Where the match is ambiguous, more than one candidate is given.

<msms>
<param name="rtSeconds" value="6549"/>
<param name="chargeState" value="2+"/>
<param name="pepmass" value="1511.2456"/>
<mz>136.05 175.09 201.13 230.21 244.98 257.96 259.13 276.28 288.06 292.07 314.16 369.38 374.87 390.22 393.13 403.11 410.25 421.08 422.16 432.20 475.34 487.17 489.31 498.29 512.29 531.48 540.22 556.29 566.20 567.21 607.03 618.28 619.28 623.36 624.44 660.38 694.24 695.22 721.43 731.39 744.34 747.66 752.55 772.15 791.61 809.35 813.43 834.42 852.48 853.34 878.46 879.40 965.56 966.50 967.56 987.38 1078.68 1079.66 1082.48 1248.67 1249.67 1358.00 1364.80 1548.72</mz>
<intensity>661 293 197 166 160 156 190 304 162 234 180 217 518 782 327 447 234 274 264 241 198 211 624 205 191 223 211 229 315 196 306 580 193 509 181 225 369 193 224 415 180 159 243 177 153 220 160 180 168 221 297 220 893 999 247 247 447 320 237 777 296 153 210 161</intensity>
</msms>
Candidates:
1. EAGYYGAGTVEYLVGQDGLISFLEVNTR - 0.99
Mods: none
Formula: C136H205N33O45
Monoisotopic mass: 3020.4767 Da
Precursor mass error: -0.0 ppm
Bond coverage: 14 of 27
Protein: Biotin-dependent acyl-coenzyme A carboxylase alpha3 subunit (accA3, I7G6G9)
Precursor neutral mass: 3020.477 Da
Order not shown by the fragments: E1-A2, Y5-V14, G15-D17, G18-L19
Assignments: 175.09 [y1], 276.28 [y2], 390.22 [y3], 489.31 [y4], 618.28 [y5], 731.39 [y6], 878.46 [y7], 965.56 [y8], 1078.68 [y9], 1248.67 [y11], 1548.72 [y14], 201.13 [b2], 257.96 [b3], 421.08 [b4], 259.13 [y2-NH3], 403.11 [b4-H2O], 566.20 [b5-H2O], 694.24 [b7-H2O], 852.48 [b9-H2O], 853.34 [b9-NH3], 230.21 [a3], 393.13 [a4], 556.29 [a5], 136.05 [imm(Y)], 619.28 [y5 13C], 695.22 [b7-H2O 13C], 1079.66 [y9 13C], 1249.67 [y11 13C]

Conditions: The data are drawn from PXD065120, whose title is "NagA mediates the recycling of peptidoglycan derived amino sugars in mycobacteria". The sample was obtained from Mycolicibacterium smegmatis. Recorded for this sample: material: whole cells; medium: Middlebrook 7H9; time: mid-exponential phase (OD600 0.8); genotype: nagA deletion mutant. Digestion protease: trypsin. Spectra were acquired on Orbitrap Fusion. Fragment tolerance: 0.5 m/z.